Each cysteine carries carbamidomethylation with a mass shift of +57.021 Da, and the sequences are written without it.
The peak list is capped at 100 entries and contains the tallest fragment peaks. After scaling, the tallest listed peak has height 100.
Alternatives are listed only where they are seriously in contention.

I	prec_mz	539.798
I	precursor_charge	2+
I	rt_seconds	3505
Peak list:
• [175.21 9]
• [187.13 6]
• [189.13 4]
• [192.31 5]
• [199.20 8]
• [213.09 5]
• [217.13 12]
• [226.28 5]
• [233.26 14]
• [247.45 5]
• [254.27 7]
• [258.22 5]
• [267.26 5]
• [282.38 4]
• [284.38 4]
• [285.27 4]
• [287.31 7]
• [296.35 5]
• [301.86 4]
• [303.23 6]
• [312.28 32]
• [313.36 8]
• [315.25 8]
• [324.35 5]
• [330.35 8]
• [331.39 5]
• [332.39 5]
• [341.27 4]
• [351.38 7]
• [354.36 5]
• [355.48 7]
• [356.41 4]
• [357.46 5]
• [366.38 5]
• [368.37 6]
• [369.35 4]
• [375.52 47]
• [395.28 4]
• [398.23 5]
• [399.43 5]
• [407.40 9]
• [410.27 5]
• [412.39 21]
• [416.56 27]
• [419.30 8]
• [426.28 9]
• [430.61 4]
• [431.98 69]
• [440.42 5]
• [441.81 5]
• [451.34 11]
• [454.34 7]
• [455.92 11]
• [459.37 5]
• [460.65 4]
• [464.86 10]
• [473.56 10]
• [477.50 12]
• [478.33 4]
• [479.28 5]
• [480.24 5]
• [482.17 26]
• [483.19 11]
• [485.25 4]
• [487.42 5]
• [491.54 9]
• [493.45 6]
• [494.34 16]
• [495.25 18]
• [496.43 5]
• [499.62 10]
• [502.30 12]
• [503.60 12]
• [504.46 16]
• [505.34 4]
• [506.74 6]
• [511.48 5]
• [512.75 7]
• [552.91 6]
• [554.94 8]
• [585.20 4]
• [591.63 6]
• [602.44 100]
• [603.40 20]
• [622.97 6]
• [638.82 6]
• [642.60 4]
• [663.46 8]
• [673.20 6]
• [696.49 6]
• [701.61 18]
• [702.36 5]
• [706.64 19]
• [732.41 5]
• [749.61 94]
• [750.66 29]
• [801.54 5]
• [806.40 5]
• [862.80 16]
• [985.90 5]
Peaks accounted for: 175.21 = y_1 +R, 416.56 = y_3 +LK, 602.44 = y_5 +AD, 749.61 = y_6 +F, 375.52 = y_6(2+), 862.80 = y_7 +I, 431.98 = y_7(2+), 217.13 = b_2 +DT, 330.35 = b_3 +I, 477.50 = b_4 +F, 663.46 = b_6 +AD, 199.20 = b_2-H2O, 312.28 = b_3-H2O, 459.37 = b_4-H2O, 478.33 = b_4 isotope, 603.40 = y_5 isotope, 750.66 = y_6 isotope
Candidate sequences:
* DTIFADLKR (99%)
PTMs: none; Molecular formula: C48H79N13O15; Theoretical neutral mass: 1077.5819 Da; Intensity explained: 46%; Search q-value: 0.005; Residues the ladder does not order: D1-T2, A5-D6, L7-K8

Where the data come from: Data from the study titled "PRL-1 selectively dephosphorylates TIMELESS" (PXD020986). Organism(s): Drosophila melanogaster. enzyme=trypsin. Acquired on LTQ Orbitrap Elite with CID. Fragments were measured at unit resolution, so match them within 0.5 m/z.